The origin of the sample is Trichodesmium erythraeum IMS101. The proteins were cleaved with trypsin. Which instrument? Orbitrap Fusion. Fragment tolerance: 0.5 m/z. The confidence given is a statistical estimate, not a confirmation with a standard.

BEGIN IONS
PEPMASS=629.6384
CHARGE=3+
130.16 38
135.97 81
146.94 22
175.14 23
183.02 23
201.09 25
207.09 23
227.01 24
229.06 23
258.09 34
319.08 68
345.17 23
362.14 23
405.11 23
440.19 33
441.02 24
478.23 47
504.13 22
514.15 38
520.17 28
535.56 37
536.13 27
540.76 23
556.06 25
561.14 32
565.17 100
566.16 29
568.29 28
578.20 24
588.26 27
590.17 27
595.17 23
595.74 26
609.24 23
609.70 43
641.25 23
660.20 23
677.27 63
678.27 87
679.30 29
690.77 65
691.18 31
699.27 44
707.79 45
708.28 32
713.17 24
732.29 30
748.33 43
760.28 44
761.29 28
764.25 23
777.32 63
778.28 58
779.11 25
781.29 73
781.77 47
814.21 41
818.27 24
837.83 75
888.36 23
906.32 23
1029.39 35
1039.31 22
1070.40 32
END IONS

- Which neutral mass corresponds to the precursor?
  A neutral mass of 1885.893 Da follows from (m/z − 1.00728) × 3.

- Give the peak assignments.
  135.97 (immonium Y); 146.94 (y1); 258.09 (b2-H2O or y2-H2O); 345.17 (y3-H2O); 405.11 (b3); 478.23 (y4); 504.13 (b4); 535.56 (y9²⁺); 556.06 (b9²⁺); 565.17 (y5); 566.16 (y5 isotope); 660.20 (y6-H2O); 678.27 (y6); 679.30 (y6 isotope); 777.32 (y7); 818.27 (b7); 906.32 (y8)

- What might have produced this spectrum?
  FKEVNEAYEVLSDSEK
Certainty: 0.99

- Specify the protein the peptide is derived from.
  Heat shock protein DnaJ-like (Tery_4397, Q10WI9), residues 50 to 65.

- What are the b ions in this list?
  b3, b4, b7 and b9.

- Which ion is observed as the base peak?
  m/z 565.17 is assigned as y5, that is, the last 5 residues (SDSEK), charge 1+.

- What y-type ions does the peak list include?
  y1, y4, y5, y6, y7, y8 and y9.